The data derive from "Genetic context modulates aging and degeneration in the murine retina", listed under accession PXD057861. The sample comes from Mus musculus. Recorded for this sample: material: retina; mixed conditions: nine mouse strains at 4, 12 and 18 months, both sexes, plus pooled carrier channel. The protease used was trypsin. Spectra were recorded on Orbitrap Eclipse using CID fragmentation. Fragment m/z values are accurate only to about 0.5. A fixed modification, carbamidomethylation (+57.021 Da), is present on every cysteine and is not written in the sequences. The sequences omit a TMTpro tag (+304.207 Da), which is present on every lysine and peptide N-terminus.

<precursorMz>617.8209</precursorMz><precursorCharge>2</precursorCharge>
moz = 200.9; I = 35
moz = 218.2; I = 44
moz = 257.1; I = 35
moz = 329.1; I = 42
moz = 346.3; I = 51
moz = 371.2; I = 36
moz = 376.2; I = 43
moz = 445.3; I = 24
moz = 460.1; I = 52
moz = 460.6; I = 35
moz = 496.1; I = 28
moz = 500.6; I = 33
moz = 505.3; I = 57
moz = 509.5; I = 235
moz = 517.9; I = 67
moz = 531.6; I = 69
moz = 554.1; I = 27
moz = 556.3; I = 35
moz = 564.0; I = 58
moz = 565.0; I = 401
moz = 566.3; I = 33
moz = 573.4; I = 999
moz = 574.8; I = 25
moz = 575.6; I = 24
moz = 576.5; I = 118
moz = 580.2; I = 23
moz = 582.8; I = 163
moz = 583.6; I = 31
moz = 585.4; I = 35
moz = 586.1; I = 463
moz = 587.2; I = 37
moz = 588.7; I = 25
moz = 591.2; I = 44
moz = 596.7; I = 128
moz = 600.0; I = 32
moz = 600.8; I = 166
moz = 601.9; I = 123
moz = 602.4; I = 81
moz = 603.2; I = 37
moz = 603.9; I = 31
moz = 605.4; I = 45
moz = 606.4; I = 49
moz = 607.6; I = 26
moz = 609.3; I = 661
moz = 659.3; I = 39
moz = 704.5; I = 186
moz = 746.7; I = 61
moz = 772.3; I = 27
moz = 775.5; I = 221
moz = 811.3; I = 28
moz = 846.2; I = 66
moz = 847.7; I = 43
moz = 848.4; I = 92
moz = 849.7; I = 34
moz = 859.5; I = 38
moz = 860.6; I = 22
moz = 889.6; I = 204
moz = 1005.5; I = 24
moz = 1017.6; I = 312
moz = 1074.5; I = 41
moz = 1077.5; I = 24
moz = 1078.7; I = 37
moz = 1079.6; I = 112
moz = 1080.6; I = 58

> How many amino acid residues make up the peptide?
Length: 9 residues.

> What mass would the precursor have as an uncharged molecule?
1233.627 Da, obtained as 2 × (m/z − 1.00728).

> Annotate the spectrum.
218.2 = y2+ +QA, 346.3 = y3+ +Q, 659.3 = y6+ +QAN, 859.5 = y8+ +EA, 376.2 = b1+ +A, 505.3 = b2+ +E, 576.5 = b3+ +A, 704.5 = b4+ +Q, 775.5 = b5+ +A, 889.6 = b6+ +N, 1017.6 = b7+ +Q, 609.3 = precursor-H2O++, 860.6 = y8+ iso1

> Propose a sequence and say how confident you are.
AEAQANQQA
Posterior probability: 99%

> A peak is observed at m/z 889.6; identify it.
m/z 889.6: b6+, the first 6 residues (AEAQAN), charge 1+.

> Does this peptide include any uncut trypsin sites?
None were missed.

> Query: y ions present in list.
y2, y3, y6 and y8.

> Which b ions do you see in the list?
b1, b2, b3, b4, b5, b6 and b7.